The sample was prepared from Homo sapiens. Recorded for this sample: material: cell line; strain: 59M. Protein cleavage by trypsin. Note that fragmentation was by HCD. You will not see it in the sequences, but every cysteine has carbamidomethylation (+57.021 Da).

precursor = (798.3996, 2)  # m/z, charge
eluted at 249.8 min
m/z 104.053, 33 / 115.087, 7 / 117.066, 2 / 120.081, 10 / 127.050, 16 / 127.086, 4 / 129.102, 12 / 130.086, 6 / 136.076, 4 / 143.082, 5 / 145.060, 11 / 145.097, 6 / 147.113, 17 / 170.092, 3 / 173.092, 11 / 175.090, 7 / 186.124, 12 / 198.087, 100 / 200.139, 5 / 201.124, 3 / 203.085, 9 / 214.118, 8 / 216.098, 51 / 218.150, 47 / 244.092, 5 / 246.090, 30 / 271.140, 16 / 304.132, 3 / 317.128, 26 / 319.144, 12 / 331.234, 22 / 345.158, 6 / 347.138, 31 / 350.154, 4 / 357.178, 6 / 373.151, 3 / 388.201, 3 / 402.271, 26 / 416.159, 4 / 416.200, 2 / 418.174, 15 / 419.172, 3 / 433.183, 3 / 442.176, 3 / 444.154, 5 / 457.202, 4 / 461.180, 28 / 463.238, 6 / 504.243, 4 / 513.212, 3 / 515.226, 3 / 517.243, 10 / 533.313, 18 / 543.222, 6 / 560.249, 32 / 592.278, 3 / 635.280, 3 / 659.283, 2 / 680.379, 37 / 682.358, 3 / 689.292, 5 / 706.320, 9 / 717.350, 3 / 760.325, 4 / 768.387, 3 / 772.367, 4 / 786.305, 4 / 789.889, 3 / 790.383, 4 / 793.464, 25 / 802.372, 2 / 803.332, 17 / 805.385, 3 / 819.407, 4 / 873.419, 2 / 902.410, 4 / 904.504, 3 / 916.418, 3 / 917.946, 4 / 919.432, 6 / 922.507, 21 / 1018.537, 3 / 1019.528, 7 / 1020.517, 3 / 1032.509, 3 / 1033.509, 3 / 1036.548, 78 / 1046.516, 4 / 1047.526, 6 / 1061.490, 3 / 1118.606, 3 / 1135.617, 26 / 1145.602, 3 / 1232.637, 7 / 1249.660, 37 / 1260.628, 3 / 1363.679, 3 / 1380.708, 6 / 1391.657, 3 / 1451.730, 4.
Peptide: [Carbamyl]-TAMNVNEIFMAIAK
Confidence: 99%
PTMs: carbamylation on the N-terminus
Formula: C69H114N18O21S2
Calculated monoisotopic mass: 1594.7847 Da
Mass error: -0.1 ppm
Bond coverage: 13 of 13
Source protein: Ras-related protein Rab-5C (RAB5C, P51148)
Residues: 167-180
Species: Homo sapiens
Interpreted peaks: b2-H2O (198.087); y9 (1036.548); b2 (216.098); y2 (218.150); y11 (1249.660); y6 (680.379); immonium M (104.053); b5 (560.249); b3 (347.138); int. MN (246.090); b4 (461.180); y10 (1135.617); y4 (402.271); int. AMN (317.128); y7 (793.464); y3 (331.234); y8 (922.507); y5 (533.313); y1 (147.113); b7 (803.332); y1-H2O (129.102); a3 (319.144); int. NV-CO (186.124); b1 (145.060); immonium F (120.081); int. AM (203.085); int. NV (214.118); y11-NH3 (1232.637); y9-NH3 (1019.528); int. AM-CO (175.090); y1-NH3 (130.086); int. NEI (357.178); b5-NH3 (543.222); int. MNV (345.158); int. IFMA (463.238); y12 (1380.708); b4-NH3 (444.154); y2-H2O (200.139); int. NE (244.092); int. NVNE (457.202); b7-NH3 (786.305); int. FMA (350.154); y13 (1451.730); int. NEIF (504.243); p-NH3++ M+1 (790.383); b8 (916.418); y9-H2O (1018.537); y2-NH3 (201.124); a4 (433.183); p-NH3++ (789.889); y12-NH3 (1363.679); a1 (117.066)